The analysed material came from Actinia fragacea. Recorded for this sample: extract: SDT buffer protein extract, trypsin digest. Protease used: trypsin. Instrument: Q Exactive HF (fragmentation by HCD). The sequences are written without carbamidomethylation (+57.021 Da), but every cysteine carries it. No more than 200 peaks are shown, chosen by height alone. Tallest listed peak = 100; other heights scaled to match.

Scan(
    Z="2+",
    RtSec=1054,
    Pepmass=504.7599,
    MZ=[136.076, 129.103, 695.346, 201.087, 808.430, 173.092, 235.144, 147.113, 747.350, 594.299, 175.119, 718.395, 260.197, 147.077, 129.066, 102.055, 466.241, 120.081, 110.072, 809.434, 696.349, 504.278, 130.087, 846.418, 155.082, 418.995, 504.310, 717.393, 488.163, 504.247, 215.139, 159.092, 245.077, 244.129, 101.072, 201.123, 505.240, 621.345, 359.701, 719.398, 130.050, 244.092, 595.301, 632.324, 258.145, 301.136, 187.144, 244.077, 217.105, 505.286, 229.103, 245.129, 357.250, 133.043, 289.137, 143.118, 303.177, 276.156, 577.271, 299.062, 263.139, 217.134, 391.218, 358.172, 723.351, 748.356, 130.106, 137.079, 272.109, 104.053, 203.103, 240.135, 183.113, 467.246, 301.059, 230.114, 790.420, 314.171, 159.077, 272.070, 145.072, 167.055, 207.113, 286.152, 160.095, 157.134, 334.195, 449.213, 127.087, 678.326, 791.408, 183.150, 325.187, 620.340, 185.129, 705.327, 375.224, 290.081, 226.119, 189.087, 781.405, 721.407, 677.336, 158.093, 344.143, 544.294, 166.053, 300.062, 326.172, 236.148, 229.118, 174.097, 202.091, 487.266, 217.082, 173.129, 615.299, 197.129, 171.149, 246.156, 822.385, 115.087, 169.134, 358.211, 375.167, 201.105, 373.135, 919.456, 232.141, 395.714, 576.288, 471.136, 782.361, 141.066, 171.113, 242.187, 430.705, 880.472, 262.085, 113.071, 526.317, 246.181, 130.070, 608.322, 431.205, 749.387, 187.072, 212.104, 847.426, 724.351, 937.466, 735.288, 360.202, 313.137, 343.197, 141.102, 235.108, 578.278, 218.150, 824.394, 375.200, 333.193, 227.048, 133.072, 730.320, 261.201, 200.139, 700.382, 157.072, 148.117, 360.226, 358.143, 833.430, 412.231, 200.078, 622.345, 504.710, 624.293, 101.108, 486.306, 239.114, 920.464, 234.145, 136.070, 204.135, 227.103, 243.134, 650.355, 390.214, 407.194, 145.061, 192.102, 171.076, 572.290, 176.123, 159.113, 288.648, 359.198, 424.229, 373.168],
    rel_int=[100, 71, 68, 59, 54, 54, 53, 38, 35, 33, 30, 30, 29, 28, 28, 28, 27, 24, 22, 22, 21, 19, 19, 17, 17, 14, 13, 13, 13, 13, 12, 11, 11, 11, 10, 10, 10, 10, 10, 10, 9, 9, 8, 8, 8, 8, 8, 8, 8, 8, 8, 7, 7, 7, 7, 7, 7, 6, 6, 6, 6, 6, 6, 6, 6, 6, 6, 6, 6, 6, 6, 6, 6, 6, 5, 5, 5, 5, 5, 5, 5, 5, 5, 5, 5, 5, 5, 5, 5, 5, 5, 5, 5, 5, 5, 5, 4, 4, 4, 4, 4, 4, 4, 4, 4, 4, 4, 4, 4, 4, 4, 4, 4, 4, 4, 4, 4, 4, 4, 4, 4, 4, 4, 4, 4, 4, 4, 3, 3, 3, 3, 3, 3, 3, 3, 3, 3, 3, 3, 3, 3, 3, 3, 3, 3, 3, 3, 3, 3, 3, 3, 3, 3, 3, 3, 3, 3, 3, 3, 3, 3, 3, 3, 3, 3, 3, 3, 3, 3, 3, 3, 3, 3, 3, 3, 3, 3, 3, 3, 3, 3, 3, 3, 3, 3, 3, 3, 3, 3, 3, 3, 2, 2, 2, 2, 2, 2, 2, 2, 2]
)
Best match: AELTQYQR - very strong
Elemental formula: C43H69N13O15 | Calculated mass: 1007.5036 Da | Matched intensity: 35% | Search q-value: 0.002
What each peak is: Q immonium = 101.072, E immonium = 102.055, Y immonium = 136.076, Y immonium+i = 137.079, y1-NH3 = 158.093, a2 = 173.092, a2+i = 174.097, y1 = 175.119, y1+i = 176.123, b2 = 201.087, b2+i = 202.091, y2-NH3 = 286.152, y4-NH3(2+) = 289.137, y2 = 303.177, b3 = 314.171, internal LTQ-H2O = 325.187, internal LTQ = 343.197, y6-H2O(2+) = 395.714, y3-NH3 = 449.213, y3 = 466.241, y3+i = 467.246, y4-H2O = 576.288, y4-NH3 = 577.271, y4-NH3+i = 578.278, y4 = 594.299, y4+i = 595.301, y5-H2O = 677.336, y5-NH3 = 678.326, y5 = 695.346, y5+i = 696.349, y6-H2O = 790.420, y6-NH3 = 791.408, y6 = 808.430, y6+i = 809.434, y7-H2O = 919.456, y7-H2O+i = 920.464, y7 = 937.466